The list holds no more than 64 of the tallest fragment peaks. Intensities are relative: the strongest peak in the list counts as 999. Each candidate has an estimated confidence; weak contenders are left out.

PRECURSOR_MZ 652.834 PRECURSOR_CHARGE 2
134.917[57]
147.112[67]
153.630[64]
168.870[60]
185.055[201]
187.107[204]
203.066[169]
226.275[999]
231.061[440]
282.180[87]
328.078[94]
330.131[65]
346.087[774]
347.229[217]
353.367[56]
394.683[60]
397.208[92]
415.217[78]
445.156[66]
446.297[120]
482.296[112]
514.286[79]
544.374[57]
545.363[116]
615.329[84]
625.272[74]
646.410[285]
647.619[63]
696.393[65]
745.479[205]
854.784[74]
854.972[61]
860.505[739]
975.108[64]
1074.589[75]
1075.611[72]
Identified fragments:
- 147.112: y1 +K
- 347.229: y3 +TV
- 446.297: y4 +V
- 545.363: y5 +V
- 646.410: y6 +T
- 745.479: y7 +V
- 860.505: y8 +D
- 1074.589: y10 +DV
- 231.061: b2 +DD
- 346.087: b3 +D
- 445.156: b4 +V
- 328.078: b3-H2O
- 203.066: a2
- 330.131: int. DDV
- 415.217: int. VDVT
Plausible peptides:
* DDDVDVTVVTVK, probability 99%
PTMs: none | Formula: C55H93N13O23 | Monoisotopic mass: 1303.6507 Da | Explained intensity: 57% | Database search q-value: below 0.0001 | Protein match: Protein disulfide-isomerase (PDI, O48949) | Protein positions: 46-57 | Precursor neutral mass: 1303.653 Da | Order taken from the database: T10-V11

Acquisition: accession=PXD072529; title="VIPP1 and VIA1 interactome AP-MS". Species in the dataset: Synechocystis sp. PCC 6803 and Chlamydomonas reinhardtii. Sample conditions: extract: co-immunoprecipitation eluate, in-gel trypsin digest. The sample was digested using trypsin. Tandem mass spectra were obtained by HCD.